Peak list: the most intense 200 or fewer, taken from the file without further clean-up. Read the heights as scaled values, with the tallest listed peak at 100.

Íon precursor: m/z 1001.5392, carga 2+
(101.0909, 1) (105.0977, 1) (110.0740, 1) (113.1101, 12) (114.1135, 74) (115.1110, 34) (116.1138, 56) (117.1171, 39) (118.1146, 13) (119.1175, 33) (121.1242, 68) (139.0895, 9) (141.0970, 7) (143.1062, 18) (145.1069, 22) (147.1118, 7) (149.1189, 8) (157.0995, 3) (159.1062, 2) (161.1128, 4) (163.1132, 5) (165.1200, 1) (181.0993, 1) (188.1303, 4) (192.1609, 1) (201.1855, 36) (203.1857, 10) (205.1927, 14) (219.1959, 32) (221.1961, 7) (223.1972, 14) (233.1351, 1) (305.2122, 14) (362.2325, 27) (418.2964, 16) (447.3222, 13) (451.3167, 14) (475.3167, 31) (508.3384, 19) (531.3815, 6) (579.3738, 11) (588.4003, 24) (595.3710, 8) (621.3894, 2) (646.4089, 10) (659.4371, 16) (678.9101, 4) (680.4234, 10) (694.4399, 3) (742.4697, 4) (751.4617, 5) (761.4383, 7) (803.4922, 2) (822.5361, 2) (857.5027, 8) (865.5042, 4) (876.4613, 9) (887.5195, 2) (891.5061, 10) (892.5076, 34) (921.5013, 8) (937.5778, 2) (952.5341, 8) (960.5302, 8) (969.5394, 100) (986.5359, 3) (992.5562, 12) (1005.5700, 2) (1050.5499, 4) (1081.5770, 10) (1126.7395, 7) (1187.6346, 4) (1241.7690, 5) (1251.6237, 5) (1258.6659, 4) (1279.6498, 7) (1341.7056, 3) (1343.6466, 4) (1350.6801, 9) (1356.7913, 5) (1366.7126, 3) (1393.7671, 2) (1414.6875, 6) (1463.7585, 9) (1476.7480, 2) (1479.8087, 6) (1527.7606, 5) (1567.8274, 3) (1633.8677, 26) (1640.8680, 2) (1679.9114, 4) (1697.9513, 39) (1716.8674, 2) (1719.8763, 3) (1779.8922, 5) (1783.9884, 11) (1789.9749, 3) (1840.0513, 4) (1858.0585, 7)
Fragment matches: y1 +K[iTRAQ8plex] (451.3167), y2 +G (508.3384), y3 +A (579.3738), y4 +T (680.4234), y5 +A (751.4617), y6 +N (865.5042), y7 +S (952.5341), y8 +E (1081.5770), y10 +M[Oxidation]D (1343.6466), y11 +A (1414.6875), y12 +L (1527.7606), b1 +[iTRAQ8plex]-G (362.2325), b2 +I (475.3167), b3 +L (588.4003), b4 +A (659.4371), b6 +M[Oxidation]D (921.5013), b7 +E (1050.5499), b9 +SN (1251.6237), y10-CH4SO (1279.6498), y11-CH4SO (1350.6801), y12-CH4SO (1463.7585), b6-CH4SO (857.5027), a2 (447.3222), precursor-CH4SO++ (969.5394), whole tag (305.2122), tag reporter (113.1101), tag reporter (114.1135), tag reporter (115.1110), tag reporter (116.1138), tag reporter (117.1171), tag reporter (118.1146), tag reporter (119.1175)
Candidate: [iTRAQ8plex]-GILAM[Oxidation]DESNATAGK[iTRAQ8plex] [firm, 99%]
Mods: an iTRAQ 8-plex tag on the N-terminus, oxidation on M5 and an iTRAQ 8-plex tag on K14
Chemical formula: C70[13C]14H144N22[15N]2O29S
Theoretical neutral mass: 2001.0662 Da
Precursor mass error: -1.2 ppm
Another precursor seems to contribute: [iTRAQ8plex]-LLDDDK[iTRAQ8plex]VSGK[iTRAQ8plex]/2 at m/z 1001.60, with b2 (531.3815), y3 (595.3710), b3 (646.4089), y4 (694.4399), b4 (761.4383), b5 (876.4613), y5 (1126.7395), y6 (1241.7690), y7 (1356.7913)

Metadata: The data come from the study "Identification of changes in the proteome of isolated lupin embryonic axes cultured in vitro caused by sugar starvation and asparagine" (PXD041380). Organisms in this study: Lupinus albus and Lupinus mutabilis. Conditions of this sample: material: embryonic axes; time: 96 h in vitro culture; medium: Heller medium. Peptides were produced with trypsin as the protease. Instrument used: Q Exactive.